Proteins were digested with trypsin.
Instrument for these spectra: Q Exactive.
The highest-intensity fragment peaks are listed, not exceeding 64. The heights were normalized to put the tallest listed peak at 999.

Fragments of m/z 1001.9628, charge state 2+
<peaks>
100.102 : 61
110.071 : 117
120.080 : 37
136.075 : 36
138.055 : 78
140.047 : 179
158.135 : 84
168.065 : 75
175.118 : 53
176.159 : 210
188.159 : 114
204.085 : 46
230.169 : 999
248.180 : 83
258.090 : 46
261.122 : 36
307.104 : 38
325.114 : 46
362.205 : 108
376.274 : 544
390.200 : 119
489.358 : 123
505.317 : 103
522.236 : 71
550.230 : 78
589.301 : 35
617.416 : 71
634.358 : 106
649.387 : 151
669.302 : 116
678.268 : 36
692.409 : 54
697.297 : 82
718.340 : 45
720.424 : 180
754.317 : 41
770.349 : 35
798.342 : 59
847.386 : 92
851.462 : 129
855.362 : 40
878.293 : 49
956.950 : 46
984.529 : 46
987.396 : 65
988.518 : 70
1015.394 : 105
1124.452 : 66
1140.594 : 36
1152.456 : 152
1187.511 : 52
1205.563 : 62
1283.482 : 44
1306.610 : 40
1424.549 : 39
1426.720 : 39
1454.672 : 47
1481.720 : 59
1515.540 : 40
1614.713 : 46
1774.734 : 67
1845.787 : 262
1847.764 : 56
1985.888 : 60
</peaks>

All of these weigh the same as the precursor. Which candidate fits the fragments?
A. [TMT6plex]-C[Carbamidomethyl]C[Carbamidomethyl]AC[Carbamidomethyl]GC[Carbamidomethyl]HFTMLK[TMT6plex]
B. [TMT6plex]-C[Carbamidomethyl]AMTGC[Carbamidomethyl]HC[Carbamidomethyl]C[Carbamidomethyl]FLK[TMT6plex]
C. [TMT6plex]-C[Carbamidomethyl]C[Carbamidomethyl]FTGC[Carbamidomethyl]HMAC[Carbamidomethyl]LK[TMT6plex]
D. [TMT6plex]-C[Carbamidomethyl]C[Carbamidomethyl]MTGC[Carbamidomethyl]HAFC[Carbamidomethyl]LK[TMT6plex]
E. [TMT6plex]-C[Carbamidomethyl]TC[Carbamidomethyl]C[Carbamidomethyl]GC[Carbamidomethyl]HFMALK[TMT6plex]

Candidate C.

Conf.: very high
Fragment annotation: imm(H) (110.071), imm(F) (120.080), tag ion (230.169), a1 (362.205), y1 (376.274), b1 (390.200), y2 (489.358), a2 (522.236), b2 (550.230), y3 (649.387), a3 (669.302), b3 (697.297), y10-H2O^2 (718.340), y4 (720.424), a4 (770.349), b4 (798.342), y5 (851.462), b5 (855.362), a6 (987.396), y6 (988.518), b6 (1015.394), a7 (1124.452), b7 (1152.456), y8 (1205.563), b8 (1283.482), y9 (1306.610)